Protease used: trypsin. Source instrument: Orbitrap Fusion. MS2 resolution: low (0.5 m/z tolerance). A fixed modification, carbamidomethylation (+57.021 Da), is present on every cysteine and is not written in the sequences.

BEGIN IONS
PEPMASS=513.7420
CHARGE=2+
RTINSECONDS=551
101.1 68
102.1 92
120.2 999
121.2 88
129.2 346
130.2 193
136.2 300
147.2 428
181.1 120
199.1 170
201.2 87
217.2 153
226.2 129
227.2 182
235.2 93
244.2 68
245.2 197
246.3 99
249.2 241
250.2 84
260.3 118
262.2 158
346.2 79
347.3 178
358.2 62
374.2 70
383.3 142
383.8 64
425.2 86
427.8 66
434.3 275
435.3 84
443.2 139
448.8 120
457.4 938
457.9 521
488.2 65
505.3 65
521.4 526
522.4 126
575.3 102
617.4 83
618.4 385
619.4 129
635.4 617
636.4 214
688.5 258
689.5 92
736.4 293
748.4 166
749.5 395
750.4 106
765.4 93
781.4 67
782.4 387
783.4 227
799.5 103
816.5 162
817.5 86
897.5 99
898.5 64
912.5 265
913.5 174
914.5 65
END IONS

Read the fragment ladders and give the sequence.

The precursor sits at m/z 513.7420 with charge 2+, so the neutral mass is 1025.469 Da.

y series read C-terminus first; origin at water plus a proton (19.018):
y1 147.2: +128.2 = K/Q
y2 260.3: +113.1 = L/I
y3 347.3: +87.0 = S
y4 434.3: +87.0 = S
y5 521.4: +87.1 = S
y6 635.4: +114.0 = N
y7 782.4: +147.0 = F
y8 897.5: +115.1 = D
What is left from the last y ion to MH+: 129.0 = E

The matched sequence, EDFNSSSIK, has a theoretical mass of 1025.467 Da. The masses do not tell L from I or K from Q, so that choice is not read from the ladders.

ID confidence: almost certain, 99%
Interpreted peaks: a1 at 102.1; Imm-F at 120.2; y1-H2O at 129.2; y1 at 147.2; a2 at 217.2; b2-H2O at 227.2; b2 at 245.2; y2 at 260.3; y3 at 347.3; b3-H2O at 374.2; y4 at 434.3; y4 isotope at 435.3; b4-H2O at 488.2; y5 at 521.4; y5 isotope at 522.4; b5-H2O at 575.3; y6-H2O at 617.4; y6-NH3 at 618.4; y6-NH3 isotope at 619.4; y6 at 635.4; y6 isotope at 636.4; y7-NH3 at 765.4; y7 at 782.4; y7 isotope at 783.4; y8 at 897.5; y8 isotope at 898.5